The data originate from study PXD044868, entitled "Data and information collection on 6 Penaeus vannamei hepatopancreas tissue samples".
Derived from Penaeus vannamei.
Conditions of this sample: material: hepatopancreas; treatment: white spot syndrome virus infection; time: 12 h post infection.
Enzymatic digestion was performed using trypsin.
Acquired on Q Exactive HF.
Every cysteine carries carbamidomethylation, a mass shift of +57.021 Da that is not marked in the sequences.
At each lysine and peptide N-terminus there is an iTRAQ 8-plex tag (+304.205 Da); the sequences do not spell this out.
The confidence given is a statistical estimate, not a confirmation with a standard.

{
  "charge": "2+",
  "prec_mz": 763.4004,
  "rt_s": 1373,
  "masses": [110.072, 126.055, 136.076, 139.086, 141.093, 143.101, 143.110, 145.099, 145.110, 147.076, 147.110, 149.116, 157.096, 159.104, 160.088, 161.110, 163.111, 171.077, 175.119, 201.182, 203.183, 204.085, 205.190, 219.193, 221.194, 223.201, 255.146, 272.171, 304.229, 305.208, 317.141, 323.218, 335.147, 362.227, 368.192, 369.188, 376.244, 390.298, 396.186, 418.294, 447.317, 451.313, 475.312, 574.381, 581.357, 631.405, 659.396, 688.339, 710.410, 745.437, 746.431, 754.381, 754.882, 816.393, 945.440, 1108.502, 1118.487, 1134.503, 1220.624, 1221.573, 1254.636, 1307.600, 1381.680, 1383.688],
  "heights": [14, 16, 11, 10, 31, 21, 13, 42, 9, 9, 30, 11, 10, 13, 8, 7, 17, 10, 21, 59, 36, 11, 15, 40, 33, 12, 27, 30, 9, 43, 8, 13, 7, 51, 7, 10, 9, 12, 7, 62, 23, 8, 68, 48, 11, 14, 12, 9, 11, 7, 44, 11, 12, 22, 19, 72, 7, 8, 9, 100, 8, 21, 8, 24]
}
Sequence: IYEQNTSNPR
Estimated confidence: firm
Modified residues: only the fixed ones | Calculated monoisotopic mass: 1524.7839 Da | Precursor mass error: +1.5 ppm | Explained intensity: 25% | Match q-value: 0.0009 | Source protein: Major facilitator superfamily (MFS) profile domain-containing protein (C7M84_015919, A0A423SPD4) | Location: 247-256 | Neutral mass: 1524.786 Da
Ions assigned: y9+ (1108.502) | b1+ (418.294) | y2+ (272.171) | y2-NH3+ (255.146) | y7+ (816.393) | y1+ (175.119) | y8+ (945.440) | a1+ (390.298) | precursor-NH3++ (754.882) | b2+ (581.357) | precursor-H2O++ (754.381) | b3+ (710.410) | imm Y (136.076) | y3-NH3+ (369.188) | y6+ (688.339) | b8+ (1254.636)